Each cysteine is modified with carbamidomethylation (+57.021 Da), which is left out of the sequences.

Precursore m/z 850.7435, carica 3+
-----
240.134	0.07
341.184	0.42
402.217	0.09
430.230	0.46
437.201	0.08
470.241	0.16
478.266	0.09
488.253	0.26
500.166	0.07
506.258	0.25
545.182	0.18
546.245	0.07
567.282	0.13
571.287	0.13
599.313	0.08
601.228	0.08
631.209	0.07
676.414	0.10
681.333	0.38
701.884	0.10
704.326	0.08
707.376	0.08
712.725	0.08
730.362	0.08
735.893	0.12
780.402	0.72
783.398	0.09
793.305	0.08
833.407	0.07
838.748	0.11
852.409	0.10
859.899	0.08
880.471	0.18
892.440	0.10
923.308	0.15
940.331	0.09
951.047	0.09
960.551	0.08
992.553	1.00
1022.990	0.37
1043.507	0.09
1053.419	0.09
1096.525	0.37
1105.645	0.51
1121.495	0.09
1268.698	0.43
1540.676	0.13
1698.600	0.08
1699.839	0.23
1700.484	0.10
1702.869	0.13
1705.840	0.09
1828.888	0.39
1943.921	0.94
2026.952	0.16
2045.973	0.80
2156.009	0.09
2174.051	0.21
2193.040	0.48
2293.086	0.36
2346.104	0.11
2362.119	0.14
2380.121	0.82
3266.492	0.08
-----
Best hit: GISTFTDEDNAMYLLVVNHPDAK
How sure: near certain
Modified residues: none
Formula: C112H172N28O38S
Theoretical neutral mass: 2549.2108 Da
Precursor mass error: -0.8 ppm
Share of listed intensity explained: 65%
Bond coverage: 14 of 22
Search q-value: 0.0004
Species: Homo sapiens
Neutral mass: 2549.209 Da
Annotation:
992.553: y9
1943.921: y17
2380.121: y21
780.402: y7
1105.645: y10
430.230: y4
1268.698: y11
341.184: b4-18
1828.888: y16
681.333: y6
1022.990: y18(2+)
1096.525: y19(2+)
2293.086: y20
488.253: b5-18
506.258: b5
1699.839: y15
2174.051: y19-18
2026.952: y18-18
2362.119: y21-18
1540.676: b14-18
735.893: y13(2+)
478.266: a5
437.201: internal-STFT
704.326: b7-18
240.134: b3-18

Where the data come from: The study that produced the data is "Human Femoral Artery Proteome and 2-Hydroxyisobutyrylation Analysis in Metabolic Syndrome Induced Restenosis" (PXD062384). Sample: Homo sapiens. The proteins had been digested by trypsin. The data come from timsTOF Pro. Multiply charged fragments may be listed at their singly charged m/z, since the data were charge-deconvoluted.